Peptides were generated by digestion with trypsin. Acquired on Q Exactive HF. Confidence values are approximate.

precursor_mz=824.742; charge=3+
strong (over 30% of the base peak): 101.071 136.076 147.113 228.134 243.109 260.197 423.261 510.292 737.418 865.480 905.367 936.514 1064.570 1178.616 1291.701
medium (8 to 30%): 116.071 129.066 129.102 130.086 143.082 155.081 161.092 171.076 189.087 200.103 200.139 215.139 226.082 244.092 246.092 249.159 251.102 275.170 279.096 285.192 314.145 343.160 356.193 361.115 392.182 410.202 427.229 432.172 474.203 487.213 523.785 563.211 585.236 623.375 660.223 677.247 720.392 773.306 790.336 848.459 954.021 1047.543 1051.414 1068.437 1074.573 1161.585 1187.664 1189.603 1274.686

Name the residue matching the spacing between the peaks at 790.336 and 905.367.
Delta = 115.031; match: aspartate (D) (residue mass 115.027).

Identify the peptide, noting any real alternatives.
STQDMNIDYILNQAQNLSYLK
Probability correct: 99%

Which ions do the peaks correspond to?
136.076 = imm Y; 936.514 = y8; 1178.616 = y10; 510.292 = y4; 865.480 = y7; 737.418 = y6; 147.113 = y1; 228.134 = NI internal; 260.197 = y2; 423.261 = y3; 905.367 = b8; 1064.570 = y9; 1291.701 = y11; 243.109 = NQ internal; 101.071 = imm Q; 432.172 = b4; 200.103 = QA internal; 623.375 = y5; 1047.543 = y9-NH3; 1068.437 = b9; 129.102 = y1-H2O; 1161.585 = y10-NH3; 130.086 = y1-NH3; 790.336 = b7; 244.092 = QD internal; 392.182 = IDY internal; 251.102 = SY internal; 171.076 = b2-H2O; 279.096 = DY internal; 314.145 = NQA internal; 343.160 = NID internal; 356.193 = LNQ internal; 660.223 = b6-NH3; 361.115 = DMN internal; 474.203 = DMNI internal; 200.139 = NI-CO internal; 161.092 = a2; 189.087 = b2; 563.211 = b5; 427.229 = LNQA internal; 773.306 = b7-NH3; 523.785 = y9-H2O²⁺; 720.392 = y6-NH3; 246.092 = MN internal

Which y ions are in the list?
y1, y2, y3, y4, y5, y6, y7, y8, y9, y10 and y11.